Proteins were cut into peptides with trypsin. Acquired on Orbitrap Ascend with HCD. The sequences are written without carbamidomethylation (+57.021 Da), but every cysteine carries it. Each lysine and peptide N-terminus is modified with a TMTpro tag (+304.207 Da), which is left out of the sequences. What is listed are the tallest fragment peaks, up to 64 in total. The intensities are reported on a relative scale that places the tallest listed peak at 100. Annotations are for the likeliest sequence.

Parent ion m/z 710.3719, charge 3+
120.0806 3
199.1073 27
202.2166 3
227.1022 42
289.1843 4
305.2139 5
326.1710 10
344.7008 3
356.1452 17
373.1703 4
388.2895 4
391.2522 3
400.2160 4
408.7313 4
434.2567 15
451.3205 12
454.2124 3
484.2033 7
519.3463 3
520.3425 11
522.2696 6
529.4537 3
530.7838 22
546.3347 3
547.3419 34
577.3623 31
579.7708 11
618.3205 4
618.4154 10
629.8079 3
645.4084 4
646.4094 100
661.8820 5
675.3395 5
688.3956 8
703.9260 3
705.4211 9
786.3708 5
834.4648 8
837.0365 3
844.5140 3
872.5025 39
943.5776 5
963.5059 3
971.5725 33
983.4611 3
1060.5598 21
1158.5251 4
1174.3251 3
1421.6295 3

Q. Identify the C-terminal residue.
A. K = lysine.

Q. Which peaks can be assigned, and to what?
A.
- y1, 451.3205
- y2, 618.3205
- y3, 675.3395
- y7, 1158.5251
- y7++, 579.7708
- b1, 434.2567
- b2, 547.3419
- b3, 646.4094
- b5, 872.5025
- b6, 971.5725
- y2-H3PO4, 520.3425
- y3-H3PO4, 577.3623
- y3-H3PO4++, 289.1843
- y4-H3PO4, 705.4211
- y4-NH3, 786.3708
- y5-H3PO4, 834.4648
- y6-H3PO4, 963.5059
- y7-H3PO4, 1060.5598
- y7-H3PO4++, 530.7838
- a2, 519.3463
- a3, 618.4154
- a5, 844.5140
- a6, 943.5776
- internal-PE-CO, 199.1073
- internal-PE, 227.1022
- internal-VPE, 326.1710
- internal-PEE, 356.1452
- internal-PEEQ, 484.2033
- whole tag, 305.2139

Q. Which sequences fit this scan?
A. ELVPEVPEEQGS[Phospho]K - firm, 99%